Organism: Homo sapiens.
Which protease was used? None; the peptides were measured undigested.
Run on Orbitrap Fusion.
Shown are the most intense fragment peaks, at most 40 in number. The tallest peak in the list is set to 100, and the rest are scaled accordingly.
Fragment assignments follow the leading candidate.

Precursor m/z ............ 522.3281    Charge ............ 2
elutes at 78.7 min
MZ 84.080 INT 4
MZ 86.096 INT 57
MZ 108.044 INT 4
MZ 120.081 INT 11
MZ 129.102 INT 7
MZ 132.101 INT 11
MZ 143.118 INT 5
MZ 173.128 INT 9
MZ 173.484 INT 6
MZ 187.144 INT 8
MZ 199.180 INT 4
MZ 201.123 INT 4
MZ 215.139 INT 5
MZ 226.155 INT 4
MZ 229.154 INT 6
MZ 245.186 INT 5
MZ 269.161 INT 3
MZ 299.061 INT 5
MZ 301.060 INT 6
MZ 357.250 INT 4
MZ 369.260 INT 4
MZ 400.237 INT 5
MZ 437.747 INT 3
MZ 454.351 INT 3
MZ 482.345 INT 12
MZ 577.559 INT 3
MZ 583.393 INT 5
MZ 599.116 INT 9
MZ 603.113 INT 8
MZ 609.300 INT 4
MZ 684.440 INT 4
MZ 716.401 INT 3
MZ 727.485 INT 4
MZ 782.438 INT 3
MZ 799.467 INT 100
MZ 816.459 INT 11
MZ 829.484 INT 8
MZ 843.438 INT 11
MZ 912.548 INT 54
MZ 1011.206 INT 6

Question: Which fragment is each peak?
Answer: 132.101 y1 | 245.186 y2 | 369.260 b3 | 482.345 b4 | 583.393 b5 | 684.440 b6 | 799.467 b7 | 400.237 b7^2 | 912.548 b8 | 782.438 b7-17 | 454.351 a4 | 187.144 internal-IT-28 | 215.139 internal-IT | 86.096 Imm-L/I

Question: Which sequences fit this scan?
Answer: RVLITTDLL
Est. probability: 99%